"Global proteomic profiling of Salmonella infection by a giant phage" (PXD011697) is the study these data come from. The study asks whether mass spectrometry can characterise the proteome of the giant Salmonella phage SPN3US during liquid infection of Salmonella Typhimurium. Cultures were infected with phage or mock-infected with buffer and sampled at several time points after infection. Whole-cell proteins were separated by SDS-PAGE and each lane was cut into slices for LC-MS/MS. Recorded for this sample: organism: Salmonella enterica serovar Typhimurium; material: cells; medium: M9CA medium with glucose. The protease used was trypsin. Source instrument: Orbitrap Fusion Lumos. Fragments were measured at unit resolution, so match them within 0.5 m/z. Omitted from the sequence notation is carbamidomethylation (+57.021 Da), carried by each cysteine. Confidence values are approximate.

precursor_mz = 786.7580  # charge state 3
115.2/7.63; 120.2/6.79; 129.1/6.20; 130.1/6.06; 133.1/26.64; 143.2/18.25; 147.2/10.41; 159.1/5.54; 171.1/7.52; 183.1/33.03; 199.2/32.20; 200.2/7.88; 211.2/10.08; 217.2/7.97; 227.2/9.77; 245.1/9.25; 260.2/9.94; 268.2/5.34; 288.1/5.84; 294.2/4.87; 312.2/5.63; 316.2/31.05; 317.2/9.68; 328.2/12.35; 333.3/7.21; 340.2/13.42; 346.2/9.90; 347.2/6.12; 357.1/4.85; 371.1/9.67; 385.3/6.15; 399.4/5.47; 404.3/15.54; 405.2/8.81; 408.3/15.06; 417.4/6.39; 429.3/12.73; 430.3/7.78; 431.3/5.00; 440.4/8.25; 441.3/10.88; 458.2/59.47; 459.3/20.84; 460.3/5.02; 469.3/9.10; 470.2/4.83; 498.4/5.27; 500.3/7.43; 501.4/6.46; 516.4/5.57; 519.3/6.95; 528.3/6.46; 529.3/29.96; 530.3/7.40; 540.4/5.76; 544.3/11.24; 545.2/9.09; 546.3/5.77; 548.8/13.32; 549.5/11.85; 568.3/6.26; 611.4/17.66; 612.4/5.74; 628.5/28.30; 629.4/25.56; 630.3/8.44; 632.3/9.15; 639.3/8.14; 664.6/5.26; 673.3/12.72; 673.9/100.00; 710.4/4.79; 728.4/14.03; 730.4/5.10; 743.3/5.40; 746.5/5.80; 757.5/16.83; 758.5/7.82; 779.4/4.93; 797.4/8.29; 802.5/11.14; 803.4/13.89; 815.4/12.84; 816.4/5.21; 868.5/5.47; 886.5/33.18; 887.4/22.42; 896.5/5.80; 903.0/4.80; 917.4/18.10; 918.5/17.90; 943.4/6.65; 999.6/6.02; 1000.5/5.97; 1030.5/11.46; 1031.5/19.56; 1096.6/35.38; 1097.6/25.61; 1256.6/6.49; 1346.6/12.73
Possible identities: {"GIPFTLSTVSVCPIEEVAPTIK": "tentative", "GIPFTLSTVSVCPIEEVAPTLK": "tentative"}
Measured neutral mass: 2357.252 Da
Marked peaks (first sequence):
- 458.2: y4
- 1096.6: y10
- 886.5: y8
- 529.3: y5
- 628.5: y6
- 1097.6: y10 iso1
- 887.4: y8 iso1
- 459.3: y4 iso1
- 143.2: a2
- 611.4: y6-NH3 or b6-H2O
- 757.5: y7
- 441.3: y4-NH3
- 147.2: y1
- 260.2: y2
- 632.3: b12 2+
- 440.4: y4-H2O
- 758.5: y7 iso1
- 171.1: b2
- 500.3: y9 2+
- 530.3: y5 iso1
- 120.2: imm(F)
- 1256.6: y11
- 129.1: y1-H2O
- 999.6: y9
- 516.4: b5
- 868.5: y8-H2O
- 268.2: b3
- 498.4: b5-H2O